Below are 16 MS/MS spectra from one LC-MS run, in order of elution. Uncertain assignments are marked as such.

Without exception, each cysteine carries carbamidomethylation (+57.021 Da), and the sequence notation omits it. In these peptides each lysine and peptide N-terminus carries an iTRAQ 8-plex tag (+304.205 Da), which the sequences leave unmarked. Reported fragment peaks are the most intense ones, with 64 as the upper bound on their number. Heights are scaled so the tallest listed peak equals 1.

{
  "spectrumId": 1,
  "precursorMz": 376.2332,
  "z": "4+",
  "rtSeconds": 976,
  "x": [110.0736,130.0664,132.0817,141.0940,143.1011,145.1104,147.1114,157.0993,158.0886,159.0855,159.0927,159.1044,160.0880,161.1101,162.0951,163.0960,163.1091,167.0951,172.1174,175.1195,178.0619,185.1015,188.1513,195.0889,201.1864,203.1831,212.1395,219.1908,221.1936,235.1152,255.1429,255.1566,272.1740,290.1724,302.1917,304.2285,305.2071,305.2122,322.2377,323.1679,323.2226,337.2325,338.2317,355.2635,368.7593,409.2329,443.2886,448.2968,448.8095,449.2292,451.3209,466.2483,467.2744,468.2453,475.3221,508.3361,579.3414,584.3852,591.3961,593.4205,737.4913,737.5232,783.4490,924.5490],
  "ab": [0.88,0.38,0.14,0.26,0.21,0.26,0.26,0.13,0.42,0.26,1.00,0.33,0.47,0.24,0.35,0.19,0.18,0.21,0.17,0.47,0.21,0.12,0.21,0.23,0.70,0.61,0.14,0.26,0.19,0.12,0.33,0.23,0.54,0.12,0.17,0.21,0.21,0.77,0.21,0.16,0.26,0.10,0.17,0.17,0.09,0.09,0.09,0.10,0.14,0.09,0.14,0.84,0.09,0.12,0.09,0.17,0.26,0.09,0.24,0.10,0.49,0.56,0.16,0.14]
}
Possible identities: {"KWHLGPR": "very weak"}
Fragment matches:
Imm-H 110.0736
Imm-W 159.0927
y1 175.1195
y2-NH3 255.1429
y2 272.1740
y5²⁺ 290.1724
y5 579.3414
b1 737.5232

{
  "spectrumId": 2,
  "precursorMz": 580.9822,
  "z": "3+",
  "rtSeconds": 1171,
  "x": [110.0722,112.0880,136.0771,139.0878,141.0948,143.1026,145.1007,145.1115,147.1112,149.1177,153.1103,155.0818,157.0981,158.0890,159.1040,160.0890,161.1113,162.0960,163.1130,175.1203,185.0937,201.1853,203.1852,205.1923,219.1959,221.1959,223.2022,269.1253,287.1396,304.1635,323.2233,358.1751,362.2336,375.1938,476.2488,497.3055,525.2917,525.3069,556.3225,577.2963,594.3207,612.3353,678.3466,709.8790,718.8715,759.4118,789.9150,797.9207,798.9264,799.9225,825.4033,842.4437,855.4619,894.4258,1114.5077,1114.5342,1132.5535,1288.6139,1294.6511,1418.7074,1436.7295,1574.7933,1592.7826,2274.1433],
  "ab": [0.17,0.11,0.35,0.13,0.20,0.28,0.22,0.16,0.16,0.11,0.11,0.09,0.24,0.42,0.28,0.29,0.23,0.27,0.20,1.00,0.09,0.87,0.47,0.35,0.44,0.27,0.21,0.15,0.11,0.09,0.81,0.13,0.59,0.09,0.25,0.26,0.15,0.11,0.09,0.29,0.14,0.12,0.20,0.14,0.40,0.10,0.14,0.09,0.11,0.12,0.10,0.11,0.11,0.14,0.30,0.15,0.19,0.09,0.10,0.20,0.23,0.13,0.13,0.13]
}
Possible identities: not identified

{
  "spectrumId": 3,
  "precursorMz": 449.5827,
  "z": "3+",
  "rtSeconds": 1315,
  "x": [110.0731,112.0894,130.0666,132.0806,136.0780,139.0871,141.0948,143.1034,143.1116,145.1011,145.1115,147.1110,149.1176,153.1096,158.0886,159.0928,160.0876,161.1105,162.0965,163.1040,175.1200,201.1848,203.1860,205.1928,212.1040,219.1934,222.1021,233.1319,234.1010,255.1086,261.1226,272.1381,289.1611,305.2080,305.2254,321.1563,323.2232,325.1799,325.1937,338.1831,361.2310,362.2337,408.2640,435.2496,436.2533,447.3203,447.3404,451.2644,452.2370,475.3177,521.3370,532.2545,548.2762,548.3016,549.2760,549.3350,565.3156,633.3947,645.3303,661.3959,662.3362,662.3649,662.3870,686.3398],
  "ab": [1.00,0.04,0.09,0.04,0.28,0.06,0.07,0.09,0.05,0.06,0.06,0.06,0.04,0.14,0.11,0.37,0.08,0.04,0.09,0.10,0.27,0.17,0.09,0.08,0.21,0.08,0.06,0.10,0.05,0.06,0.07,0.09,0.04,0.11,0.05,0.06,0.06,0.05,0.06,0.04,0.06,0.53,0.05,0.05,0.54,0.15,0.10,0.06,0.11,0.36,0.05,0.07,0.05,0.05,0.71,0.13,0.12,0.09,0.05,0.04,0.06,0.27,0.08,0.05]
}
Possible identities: {"GLWHPYNR": "moderate"}
Fragment matches:
Imm-H 110.0731
Imm-Y 136.0780
Imm-W 159.0928
y1 175.1200
internal-PY 261.1226
y2-NH3 272.1381
y2 289.1611
b1 362.2337
a2 447.3203
b2 475.3177
y4-NH3 532.2545
y4 549.2760
a3 633.3947
b3 661.3959
y5 686.3398

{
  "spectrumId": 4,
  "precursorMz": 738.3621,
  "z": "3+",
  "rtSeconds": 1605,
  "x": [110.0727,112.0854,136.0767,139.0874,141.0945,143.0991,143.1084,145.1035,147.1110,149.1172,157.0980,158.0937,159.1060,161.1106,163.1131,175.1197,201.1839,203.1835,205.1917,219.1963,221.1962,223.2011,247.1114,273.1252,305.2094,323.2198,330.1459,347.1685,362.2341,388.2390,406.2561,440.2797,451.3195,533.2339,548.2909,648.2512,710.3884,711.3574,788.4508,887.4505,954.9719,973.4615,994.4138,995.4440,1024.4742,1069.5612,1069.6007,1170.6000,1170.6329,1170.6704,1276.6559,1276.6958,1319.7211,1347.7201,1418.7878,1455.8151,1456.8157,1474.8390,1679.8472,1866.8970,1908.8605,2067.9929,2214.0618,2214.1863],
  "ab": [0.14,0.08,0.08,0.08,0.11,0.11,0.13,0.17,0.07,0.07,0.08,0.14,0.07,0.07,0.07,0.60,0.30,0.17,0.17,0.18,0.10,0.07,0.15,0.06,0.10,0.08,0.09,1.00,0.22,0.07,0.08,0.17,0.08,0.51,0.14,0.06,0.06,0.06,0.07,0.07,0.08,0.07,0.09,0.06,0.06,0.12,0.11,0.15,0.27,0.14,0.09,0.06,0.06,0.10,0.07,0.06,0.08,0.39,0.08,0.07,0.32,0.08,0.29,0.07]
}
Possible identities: none found

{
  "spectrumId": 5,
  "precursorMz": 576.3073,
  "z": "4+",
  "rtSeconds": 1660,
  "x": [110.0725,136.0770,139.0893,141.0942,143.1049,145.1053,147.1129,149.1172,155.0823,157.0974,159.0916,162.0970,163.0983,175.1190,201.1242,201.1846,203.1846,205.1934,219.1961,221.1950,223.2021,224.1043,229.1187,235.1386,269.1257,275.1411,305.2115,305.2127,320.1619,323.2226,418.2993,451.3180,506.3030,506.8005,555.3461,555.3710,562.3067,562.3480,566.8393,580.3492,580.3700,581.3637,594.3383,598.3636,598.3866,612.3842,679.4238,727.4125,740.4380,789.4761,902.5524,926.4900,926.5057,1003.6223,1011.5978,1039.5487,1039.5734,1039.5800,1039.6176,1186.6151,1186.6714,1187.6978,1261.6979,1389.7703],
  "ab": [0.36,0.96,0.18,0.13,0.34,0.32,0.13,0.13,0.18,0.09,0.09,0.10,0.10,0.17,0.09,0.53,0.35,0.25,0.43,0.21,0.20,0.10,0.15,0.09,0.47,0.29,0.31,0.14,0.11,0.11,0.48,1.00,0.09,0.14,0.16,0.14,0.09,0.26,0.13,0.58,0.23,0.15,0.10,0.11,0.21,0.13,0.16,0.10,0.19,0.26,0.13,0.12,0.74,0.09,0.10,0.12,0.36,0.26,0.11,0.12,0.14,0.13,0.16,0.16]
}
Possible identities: no reliable match

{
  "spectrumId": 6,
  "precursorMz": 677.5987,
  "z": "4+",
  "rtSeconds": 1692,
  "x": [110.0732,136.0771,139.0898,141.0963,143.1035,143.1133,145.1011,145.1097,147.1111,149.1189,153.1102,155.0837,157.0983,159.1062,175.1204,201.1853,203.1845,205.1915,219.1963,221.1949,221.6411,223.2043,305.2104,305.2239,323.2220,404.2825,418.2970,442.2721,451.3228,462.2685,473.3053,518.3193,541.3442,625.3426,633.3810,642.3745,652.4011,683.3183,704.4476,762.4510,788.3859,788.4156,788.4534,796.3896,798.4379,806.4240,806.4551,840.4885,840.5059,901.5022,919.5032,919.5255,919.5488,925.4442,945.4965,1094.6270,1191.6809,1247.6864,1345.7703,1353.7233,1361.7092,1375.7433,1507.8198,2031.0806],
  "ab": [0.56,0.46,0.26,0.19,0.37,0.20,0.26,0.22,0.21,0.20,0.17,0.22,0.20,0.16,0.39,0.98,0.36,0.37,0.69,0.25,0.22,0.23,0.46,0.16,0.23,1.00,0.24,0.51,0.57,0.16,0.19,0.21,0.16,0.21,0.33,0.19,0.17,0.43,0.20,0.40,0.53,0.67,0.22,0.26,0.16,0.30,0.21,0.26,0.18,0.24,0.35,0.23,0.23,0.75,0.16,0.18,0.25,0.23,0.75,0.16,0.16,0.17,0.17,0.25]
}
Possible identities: {"VEGAHHVNVNPNFSIYYTVSR": "strong"}
Fragment matches:
Imm-H 110.0732
Imm-Y 136.0771
y1 175.1204
b1 404.2825
y4 462.2685
y5 625.3426
y6 788.3859
b5 798.4379
b9 1247.6864
b10 1361.7092

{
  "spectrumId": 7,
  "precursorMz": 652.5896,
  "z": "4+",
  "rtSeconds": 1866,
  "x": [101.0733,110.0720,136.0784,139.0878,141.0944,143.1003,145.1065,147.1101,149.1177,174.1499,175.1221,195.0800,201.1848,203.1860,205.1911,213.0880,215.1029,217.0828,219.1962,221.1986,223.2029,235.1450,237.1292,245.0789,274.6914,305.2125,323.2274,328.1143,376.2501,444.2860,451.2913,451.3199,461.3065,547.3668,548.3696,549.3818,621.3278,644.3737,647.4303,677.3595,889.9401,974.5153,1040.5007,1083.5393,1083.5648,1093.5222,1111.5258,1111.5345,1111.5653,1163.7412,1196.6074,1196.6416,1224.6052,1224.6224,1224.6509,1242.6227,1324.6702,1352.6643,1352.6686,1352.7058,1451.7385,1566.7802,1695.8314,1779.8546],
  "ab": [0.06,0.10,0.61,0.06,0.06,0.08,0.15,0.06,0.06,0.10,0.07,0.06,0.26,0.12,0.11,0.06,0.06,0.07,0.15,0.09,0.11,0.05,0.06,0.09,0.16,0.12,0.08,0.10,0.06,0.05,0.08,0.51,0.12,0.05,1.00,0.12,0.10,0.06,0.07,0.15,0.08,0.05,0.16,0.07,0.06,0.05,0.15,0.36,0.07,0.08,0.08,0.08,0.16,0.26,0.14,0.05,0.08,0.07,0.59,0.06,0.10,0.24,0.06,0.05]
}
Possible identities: no confident match

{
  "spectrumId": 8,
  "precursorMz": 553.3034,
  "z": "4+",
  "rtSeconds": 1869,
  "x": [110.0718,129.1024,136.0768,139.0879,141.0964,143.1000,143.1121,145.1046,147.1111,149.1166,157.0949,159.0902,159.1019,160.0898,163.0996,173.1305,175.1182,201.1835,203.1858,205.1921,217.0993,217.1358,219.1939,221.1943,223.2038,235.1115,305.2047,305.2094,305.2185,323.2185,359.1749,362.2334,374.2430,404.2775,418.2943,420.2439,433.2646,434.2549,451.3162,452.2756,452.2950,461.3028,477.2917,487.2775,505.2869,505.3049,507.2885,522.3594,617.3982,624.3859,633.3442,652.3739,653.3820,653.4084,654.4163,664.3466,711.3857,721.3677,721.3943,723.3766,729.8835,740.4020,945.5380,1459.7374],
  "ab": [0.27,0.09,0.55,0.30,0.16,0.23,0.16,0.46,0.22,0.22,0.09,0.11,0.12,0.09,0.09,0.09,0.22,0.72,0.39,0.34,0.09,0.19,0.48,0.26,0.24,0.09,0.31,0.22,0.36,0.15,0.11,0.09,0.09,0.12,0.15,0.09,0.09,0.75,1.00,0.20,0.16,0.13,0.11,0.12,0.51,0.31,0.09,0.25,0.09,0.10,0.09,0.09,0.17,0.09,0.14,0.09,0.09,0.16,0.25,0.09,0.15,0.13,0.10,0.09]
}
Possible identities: not identified

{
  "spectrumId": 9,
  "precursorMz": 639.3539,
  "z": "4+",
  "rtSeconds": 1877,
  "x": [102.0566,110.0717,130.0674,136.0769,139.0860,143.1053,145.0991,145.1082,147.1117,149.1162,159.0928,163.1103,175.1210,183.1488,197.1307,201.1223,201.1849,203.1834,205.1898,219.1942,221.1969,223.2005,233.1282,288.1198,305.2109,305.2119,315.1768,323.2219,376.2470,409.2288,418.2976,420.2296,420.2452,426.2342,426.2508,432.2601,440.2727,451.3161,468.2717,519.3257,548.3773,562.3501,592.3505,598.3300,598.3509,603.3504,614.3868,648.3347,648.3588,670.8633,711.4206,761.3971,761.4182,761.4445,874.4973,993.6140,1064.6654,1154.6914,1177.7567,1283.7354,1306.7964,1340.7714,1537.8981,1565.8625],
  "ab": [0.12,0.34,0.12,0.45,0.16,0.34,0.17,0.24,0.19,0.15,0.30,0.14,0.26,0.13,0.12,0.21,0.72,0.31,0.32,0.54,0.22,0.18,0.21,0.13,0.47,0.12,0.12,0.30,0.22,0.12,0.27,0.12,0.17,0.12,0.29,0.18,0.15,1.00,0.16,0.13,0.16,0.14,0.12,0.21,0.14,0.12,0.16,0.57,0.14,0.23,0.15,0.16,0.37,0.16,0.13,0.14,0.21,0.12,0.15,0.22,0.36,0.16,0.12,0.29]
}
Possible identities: unassigned

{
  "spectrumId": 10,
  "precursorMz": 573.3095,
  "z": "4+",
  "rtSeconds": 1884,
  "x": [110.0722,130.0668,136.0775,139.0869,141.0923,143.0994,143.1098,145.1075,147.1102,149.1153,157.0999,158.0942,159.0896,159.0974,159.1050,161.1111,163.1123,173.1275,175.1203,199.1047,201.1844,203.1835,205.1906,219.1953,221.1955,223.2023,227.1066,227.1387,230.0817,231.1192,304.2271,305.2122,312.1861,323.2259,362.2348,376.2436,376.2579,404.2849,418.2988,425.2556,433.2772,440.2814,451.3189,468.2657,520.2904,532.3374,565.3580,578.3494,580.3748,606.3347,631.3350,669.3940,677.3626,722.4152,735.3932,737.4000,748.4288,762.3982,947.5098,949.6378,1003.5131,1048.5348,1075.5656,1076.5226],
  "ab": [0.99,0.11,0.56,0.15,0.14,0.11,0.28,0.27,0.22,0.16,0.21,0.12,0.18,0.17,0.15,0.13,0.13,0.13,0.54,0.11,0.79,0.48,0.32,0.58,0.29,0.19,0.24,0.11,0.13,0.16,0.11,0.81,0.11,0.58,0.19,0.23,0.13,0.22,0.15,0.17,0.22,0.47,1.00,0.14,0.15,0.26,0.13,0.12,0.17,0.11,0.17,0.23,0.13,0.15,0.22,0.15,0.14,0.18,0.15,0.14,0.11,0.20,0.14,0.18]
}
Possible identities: not identified

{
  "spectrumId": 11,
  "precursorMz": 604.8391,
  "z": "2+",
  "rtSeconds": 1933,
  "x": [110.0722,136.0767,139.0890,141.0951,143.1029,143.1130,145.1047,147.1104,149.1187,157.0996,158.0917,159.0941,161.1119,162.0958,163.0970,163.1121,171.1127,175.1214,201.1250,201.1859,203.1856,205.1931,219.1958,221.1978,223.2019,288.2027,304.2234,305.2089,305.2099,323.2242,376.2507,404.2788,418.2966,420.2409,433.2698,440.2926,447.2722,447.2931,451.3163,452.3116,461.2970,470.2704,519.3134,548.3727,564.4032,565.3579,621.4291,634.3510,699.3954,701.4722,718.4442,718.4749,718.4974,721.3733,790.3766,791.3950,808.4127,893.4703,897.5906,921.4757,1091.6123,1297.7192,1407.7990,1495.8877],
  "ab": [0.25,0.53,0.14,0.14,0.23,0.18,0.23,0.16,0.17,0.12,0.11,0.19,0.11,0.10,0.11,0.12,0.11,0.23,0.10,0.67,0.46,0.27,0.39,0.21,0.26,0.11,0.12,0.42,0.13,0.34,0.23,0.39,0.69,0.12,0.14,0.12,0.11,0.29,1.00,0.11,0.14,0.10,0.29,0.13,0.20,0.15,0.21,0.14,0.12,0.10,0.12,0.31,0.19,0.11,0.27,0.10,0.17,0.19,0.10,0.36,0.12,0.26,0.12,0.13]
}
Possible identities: no confident match

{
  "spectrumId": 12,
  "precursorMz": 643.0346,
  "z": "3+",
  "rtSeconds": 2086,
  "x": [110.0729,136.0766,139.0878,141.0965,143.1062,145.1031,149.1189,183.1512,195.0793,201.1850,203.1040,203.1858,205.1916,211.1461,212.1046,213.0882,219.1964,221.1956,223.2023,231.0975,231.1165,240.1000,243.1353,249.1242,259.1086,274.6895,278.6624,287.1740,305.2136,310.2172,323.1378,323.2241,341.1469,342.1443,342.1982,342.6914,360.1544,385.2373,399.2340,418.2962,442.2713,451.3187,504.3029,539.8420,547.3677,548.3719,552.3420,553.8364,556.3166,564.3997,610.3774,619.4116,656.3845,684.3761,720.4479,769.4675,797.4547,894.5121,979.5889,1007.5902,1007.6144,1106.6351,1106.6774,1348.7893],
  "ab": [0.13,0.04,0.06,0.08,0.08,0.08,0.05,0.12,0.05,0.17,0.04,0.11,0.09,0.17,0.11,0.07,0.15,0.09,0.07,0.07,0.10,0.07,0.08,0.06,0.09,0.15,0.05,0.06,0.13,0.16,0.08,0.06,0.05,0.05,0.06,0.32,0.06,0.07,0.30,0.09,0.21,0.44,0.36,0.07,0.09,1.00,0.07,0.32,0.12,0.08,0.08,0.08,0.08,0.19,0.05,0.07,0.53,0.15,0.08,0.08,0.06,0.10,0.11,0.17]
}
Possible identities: unidentified

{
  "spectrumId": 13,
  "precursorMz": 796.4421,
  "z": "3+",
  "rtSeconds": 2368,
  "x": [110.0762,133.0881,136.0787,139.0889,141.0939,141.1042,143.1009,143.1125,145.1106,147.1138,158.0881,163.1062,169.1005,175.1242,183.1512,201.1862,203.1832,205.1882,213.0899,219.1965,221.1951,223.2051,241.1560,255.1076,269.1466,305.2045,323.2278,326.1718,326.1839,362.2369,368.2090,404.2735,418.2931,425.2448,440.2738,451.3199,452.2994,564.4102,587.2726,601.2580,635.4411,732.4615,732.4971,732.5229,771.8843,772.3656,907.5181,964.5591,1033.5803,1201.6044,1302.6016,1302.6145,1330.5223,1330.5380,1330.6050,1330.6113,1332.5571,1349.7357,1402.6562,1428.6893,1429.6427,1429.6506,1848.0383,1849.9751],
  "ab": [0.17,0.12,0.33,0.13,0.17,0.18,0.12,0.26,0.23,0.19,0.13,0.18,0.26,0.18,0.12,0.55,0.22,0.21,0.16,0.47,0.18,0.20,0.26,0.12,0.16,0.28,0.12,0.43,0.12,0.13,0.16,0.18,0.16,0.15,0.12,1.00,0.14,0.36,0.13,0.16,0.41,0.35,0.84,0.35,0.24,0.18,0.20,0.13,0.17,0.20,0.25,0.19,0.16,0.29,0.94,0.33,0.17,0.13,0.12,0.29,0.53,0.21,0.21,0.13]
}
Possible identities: not identified

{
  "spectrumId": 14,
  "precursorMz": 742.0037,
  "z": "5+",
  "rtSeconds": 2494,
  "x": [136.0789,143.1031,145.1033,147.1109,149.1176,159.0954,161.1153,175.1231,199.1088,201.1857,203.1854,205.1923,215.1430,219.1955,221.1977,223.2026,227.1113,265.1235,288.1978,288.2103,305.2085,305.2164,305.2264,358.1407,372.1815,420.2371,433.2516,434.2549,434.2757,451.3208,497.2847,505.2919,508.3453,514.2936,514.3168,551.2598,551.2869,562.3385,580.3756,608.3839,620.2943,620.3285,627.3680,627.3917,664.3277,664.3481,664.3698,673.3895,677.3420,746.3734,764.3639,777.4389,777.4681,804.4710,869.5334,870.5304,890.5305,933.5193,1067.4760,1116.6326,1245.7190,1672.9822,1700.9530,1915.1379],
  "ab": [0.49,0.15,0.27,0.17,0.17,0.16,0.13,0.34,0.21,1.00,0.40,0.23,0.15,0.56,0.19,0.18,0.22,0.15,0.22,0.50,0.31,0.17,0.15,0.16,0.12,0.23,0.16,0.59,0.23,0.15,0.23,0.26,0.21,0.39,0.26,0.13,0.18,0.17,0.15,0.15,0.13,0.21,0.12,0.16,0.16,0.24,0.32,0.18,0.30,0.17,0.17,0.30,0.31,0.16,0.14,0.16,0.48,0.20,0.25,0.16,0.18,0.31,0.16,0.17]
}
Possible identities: {"EADGSSSEYEKEIEELKELLPEIR": "strong"}
Fragment matches:
y2 288.1978
b1 434.2549
b2 505.2919
y4 514.2936
b3 620.3285
y5 627.3917
b4 677.3420
b5-H2O 746.3734
b5 764.3639
internal-EKEI 804.4710
b8 1067.4760
y11 1672.9822
y13 1915.1379

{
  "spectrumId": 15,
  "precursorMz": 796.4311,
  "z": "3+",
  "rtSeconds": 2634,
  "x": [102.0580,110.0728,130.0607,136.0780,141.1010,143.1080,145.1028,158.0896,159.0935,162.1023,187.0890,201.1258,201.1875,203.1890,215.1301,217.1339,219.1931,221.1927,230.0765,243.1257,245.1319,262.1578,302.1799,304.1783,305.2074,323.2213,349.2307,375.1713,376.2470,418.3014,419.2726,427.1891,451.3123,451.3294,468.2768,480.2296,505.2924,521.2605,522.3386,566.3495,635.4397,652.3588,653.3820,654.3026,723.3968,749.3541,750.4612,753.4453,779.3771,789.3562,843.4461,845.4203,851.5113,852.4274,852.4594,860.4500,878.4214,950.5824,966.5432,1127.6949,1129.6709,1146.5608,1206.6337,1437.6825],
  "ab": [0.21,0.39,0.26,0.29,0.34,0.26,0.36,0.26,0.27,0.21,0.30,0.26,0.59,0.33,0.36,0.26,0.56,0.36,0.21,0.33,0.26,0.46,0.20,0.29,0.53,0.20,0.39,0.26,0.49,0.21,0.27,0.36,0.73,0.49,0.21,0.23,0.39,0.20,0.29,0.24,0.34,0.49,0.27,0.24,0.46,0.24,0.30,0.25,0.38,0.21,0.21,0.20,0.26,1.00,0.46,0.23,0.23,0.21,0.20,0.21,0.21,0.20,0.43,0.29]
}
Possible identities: unassigned

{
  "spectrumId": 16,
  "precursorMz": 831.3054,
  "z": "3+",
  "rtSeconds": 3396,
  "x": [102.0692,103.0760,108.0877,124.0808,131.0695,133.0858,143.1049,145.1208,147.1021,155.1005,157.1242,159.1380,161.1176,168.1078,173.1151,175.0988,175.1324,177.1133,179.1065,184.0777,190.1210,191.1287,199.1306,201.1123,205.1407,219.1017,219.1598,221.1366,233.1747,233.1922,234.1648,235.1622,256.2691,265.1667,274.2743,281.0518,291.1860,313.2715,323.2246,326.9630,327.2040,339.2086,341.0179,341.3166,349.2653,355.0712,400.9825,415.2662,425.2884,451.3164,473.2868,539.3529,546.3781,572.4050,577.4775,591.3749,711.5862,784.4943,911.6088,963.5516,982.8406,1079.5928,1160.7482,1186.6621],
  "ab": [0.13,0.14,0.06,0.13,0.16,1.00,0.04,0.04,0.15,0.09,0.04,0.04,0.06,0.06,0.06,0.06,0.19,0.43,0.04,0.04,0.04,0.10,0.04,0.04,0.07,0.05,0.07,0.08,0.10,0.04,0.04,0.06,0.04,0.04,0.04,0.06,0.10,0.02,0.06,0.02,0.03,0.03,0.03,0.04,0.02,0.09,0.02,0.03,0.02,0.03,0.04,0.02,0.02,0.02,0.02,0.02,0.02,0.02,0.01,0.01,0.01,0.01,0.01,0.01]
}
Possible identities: unassigned

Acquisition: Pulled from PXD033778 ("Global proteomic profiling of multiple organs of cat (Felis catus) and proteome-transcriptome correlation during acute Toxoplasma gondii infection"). The biological source of the sample is Felis catus. Experimental condition: time: 7 days post-infection. The sample was digested using trypsin. Spectra were acquired on TripleTOF 5600.